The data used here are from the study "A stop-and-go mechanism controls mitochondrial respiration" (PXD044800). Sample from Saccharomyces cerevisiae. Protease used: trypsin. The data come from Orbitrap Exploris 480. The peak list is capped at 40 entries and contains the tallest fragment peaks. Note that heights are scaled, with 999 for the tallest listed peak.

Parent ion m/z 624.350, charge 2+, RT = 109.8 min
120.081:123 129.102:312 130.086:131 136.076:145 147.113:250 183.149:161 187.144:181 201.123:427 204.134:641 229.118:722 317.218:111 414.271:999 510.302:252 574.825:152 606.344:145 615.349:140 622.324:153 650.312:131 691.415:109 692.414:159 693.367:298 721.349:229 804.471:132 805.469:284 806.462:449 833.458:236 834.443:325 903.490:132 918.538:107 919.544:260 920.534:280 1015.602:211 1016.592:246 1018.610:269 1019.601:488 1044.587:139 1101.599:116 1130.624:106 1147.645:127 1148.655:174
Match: unidentified